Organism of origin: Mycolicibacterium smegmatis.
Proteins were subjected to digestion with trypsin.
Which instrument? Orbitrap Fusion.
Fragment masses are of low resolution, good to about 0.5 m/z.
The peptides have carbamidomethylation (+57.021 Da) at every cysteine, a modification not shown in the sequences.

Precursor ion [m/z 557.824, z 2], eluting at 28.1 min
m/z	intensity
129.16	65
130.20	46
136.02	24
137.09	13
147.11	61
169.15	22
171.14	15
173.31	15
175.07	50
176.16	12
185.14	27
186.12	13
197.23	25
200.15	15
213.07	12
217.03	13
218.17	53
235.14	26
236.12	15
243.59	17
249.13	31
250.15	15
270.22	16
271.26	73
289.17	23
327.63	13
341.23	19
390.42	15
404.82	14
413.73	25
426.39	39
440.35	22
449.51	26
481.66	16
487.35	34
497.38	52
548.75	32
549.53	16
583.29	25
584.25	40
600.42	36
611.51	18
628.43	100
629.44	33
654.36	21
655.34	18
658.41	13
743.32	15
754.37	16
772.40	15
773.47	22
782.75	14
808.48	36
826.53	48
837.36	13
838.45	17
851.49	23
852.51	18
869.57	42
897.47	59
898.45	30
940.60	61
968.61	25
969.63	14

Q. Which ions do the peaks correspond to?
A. 147.11 (y1 +K); 218.17 (y2 +A); 289.17 (y3 +A); 390.42 (y4 +T); 487.35 (y5 +P); 270.22 (b2 +RL); 497.38 (b4 +VQ); 628.43 (b5 +M); 826.53 (b7 +PT); 897.47 (b8 +A); 968.61 (b9 +A); 200.15 (y2-H2O); 271.26 (y3-H2O); 808.48 (b7-H2O); 341.23 (a3); 129.16 (a1 or y1-H2O); 548.75 (p-H2O++); 629.44 (b5 M+1); 898.45 (b8 M+1); 969.63 (b9 M+1)

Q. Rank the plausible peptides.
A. RLVQMPTAAK, 99%

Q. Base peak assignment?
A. m/z 628.43 corresponds to b5, i.e. the first 5 residues (RLVQM), charge 1+.